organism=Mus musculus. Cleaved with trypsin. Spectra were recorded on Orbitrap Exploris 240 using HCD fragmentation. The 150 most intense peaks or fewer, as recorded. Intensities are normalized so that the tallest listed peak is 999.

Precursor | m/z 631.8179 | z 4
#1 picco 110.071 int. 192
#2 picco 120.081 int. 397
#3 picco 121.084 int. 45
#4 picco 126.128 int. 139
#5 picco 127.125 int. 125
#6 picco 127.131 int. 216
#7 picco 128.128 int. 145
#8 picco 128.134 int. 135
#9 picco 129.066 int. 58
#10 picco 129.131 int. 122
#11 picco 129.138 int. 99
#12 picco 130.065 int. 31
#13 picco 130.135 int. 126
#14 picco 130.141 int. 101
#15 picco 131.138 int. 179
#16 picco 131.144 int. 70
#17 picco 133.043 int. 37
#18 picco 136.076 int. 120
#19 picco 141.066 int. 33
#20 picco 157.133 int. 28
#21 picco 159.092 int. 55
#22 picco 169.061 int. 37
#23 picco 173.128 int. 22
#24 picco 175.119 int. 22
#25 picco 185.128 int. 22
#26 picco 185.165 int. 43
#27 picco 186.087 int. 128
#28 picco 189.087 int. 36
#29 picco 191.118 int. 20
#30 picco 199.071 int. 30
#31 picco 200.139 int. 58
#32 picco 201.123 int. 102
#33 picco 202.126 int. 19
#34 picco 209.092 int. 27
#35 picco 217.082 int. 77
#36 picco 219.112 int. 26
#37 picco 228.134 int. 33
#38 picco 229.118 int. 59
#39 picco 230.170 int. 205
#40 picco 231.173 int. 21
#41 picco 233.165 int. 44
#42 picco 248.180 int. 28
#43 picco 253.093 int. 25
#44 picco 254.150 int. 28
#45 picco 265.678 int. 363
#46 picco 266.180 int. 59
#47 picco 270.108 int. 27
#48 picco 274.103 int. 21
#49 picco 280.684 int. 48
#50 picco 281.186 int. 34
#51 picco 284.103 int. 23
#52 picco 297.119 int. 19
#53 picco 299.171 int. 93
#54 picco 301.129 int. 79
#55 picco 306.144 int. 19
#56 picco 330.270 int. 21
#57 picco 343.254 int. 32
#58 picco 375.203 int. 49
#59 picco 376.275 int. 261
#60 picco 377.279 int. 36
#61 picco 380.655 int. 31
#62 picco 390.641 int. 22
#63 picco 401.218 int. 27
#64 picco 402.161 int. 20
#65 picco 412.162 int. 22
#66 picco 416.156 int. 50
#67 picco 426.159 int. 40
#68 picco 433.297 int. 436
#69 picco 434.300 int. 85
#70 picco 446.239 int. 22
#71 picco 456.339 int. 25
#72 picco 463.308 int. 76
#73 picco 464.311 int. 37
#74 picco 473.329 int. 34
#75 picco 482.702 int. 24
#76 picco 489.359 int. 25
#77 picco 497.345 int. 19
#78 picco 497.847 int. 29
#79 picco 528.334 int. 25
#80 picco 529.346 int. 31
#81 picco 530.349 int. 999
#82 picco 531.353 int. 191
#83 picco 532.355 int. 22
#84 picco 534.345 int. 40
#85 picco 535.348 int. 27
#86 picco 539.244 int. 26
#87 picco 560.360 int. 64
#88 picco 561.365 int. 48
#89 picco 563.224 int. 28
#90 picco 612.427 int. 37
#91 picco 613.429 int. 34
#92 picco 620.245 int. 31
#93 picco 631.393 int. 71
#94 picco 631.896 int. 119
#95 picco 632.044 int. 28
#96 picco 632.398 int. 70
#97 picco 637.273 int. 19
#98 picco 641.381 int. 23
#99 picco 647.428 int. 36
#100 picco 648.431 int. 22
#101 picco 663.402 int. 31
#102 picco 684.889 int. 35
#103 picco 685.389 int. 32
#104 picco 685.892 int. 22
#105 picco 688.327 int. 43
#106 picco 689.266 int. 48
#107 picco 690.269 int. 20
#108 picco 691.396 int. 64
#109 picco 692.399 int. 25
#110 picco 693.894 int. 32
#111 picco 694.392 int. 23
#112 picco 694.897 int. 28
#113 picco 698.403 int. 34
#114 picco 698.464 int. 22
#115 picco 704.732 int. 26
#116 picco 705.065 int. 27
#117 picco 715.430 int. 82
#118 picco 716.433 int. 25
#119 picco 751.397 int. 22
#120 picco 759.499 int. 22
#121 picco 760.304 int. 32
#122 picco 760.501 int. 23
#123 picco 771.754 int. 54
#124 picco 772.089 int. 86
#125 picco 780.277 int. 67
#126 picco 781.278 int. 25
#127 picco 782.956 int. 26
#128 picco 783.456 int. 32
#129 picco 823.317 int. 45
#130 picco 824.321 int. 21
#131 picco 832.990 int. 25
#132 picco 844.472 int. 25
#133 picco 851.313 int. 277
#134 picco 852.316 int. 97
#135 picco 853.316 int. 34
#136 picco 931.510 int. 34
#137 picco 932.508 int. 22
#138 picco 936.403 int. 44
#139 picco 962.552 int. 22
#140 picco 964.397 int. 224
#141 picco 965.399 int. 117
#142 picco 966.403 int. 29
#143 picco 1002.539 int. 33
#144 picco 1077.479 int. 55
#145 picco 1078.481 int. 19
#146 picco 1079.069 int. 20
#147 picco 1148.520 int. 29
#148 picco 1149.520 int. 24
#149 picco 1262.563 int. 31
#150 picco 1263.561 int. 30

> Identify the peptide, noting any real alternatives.
YHDFGC[Carbamidomethyl]ALLANLFASEGQPGK[TMT6plex]
ID confidence: near certain, 99%

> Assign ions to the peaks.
[(376.28, "y1"), (433.30, "y2"), (530.35, "y3"), (265.68, "y3^2"), (715.43, "y5"), (844.47, "y6"), (931.51, "y7"), (1002.54, "y8"), (301.13, "b2"), (416.16, "b3"), (563.22, "b4"), (620.25, "b5"), (780.28, "b6"), (390.64, "b6^2"), (851.31, "b7"), (426.16, "b7^2"), (964.40, "b8"), (482.70, "b8^2"), (1077.48, "b9"), (539.24, "b9^2"), (1148.52, "b10"), (1262.56, "b11"), (688.33, "b12^2"), (641.38, "y4-NH3"), (698.40, "y5-NH3"), (823.32, "a7"), (936.40, "a8"), (157.13, "int. AL-CO"), (185.13, "int. AL"), (186.09, "int. AN"), (189.09, "int. SE-CO"), (191.12, "int. FA-CO"), (199.07, "int. SE-H2O"), (200.14, "int. NL-CO"), (217.08, "int. SE"), (219.11, "int. FA"), (228.13, "int. NL"), (253.09, "int. HD"), (274.10, "int. SEG"), (299.17, "int. LAN"), (306.14, "int. FAS"), (375.20, "int. NLF"), (402.16, "int. SEGQ"), (446.24, "int. ANLF"), (110.07, "Imm-H"), (120.08, "Imm-F"), (133.04, "Imm-C(cam)"), (136.08, "Imm-Y"), (230.17, "tag ion"), (126.13, "reporter ion"), (127.13, "reporter ion"), (127.13, "reporter ion"), (128.13, "reporter ion"), (128.13, "reporter ion"), (129.13, "reporter ion"), (129.14, "reporter ion"), (130.14, "reporter ion"), (130.14, "reporter ion"), (131.14, "reporter ion"), (131.14, "reporter ion"), (121.08, "Imm-F iso1"), (231.17, "tag ion iso1"), (266.18, "y3^2 iso1"), (377.28, "y1 iso1"), (434.30, "y2 iso1"), (531.35, "y3 iso1"), (532.36, "y3 iso2"), (716.43, "y5 iso1"), (781.28, "b6 iso1"), (824.32, "a7 iso1"), (852.32, "b7 iso1"), (853.32, "b7 iso2"), (932.51, "y7 iso1"), (965.40, "b8 iso1"), (966.40, "b8 iso2"), (1078.48, "b9 iso1"), (1149.52, "b10 iso1"), (1263.56, "b11 iso1")]

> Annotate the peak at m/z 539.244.
m/z 539.244 = b9^2; the first 9 residues (YHDFGCALL), charge 2+.

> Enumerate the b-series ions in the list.
b2, b3, b4, b5, b6, b7, b8, b9, b10, b11 and b12.